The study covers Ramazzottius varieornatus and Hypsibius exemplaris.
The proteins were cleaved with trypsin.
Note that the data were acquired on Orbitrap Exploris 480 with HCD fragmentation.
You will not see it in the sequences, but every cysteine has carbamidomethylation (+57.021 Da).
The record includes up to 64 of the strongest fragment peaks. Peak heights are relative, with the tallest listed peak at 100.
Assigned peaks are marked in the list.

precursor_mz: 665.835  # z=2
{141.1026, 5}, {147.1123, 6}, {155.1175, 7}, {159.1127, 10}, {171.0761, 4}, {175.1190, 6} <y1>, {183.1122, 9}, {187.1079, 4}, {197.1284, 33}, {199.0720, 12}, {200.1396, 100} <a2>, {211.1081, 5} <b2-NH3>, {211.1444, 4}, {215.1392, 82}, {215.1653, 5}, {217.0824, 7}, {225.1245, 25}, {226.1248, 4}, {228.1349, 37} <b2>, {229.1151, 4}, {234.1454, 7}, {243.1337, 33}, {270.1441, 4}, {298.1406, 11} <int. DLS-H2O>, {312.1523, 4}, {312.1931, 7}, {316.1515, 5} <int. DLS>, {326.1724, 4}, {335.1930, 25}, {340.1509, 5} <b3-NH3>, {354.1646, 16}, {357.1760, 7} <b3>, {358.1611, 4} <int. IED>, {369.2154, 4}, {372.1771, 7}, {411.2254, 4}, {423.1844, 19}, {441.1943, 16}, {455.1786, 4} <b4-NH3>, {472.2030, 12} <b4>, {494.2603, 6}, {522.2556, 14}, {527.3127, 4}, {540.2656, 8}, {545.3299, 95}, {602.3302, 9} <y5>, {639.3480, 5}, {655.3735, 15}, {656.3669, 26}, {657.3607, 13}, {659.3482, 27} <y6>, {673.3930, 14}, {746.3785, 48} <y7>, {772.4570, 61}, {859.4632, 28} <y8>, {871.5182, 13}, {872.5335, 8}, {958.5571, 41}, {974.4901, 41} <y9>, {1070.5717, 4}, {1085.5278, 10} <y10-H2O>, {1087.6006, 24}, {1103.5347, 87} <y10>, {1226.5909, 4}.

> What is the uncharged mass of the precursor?
Result 1329.655 Da; calc: (m/z − 1.00728) × 2.

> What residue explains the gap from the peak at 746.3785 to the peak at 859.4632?
The spacing comes out at 113.0847. That corresponds to leucine or isoleucine (L/I), residue mass 113.0841.

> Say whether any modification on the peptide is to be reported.
None.

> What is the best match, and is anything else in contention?
1. NIEDLSGGELQR: very high
Likely co-fragmented peptide: ELESVVQPITSK (2+), giving y1 147.11, y2 234.15, b2 243.13, y3 335.19, b3 372.18, y5 545.33, y6 673.39, y7 772.46, y9 958.56, y10 1087.60